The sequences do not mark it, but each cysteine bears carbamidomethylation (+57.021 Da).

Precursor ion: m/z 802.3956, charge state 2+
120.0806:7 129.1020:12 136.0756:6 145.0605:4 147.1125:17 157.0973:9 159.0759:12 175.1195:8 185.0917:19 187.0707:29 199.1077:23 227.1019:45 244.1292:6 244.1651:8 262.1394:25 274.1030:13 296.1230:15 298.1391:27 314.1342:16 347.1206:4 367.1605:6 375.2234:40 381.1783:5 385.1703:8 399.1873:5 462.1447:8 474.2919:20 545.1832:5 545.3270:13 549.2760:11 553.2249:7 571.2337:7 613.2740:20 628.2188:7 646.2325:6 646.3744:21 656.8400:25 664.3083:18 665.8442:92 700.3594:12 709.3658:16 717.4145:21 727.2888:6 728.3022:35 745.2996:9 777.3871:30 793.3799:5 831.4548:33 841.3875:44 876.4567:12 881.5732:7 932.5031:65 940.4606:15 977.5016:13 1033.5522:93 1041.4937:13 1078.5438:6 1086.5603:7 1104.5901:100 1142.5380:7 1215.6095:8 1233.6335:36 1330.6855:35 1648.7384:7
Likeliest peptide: GESPEATTNATAVLDK (99%)
Modifications: none
Formula: C66H110N18O28
Calculated mass: 1602.7737 Da
Share of listed intensity explained: 73%
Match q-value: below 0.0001
Protein: Uncharacterized protein (SMACR_06292, A0A8S8ZWH9)
Protein's organism: Sordaria macrospora
Measured neutral mass: 1602.777 Da
Residues the ladder does not order: G1-E2
Fragment assignments: y1-H2O 129.10, y1 147.11, SP-CO internal 157.10, a2 159.08, SP internal 185.09, b2 187.07, PE-CO internal 199.11, PE internal 227.10, y2-H2O 244.13, y2 262.14, b3 274.10, ESP-H2O internal 296.12, PEA internal 298.14, ESP internal 314.13, y3 375.22, SPEA internal 385.17, PEAT internal 399.19, y4 474.29, y5 545.33, b6-H2O 553.22, b6 571.23, y6 646.37, y13-H2O++ 656.84, y13++ 665.84, y14-H2O++ 700.36, y14++ 709.37, y7 717.41, prec-H2O++ 793.38, y8 831.45, y9 932.50, y10 1033.55, y11 1104.59, y12-H2O 1215.61, y12 1233.63, y13 1330.69

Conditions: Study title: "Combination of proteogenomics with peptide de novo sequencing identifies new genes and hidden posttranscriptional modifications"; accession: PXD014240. The sample is from Sordaria macrospora. Peptides were produced with trypsin as the protease.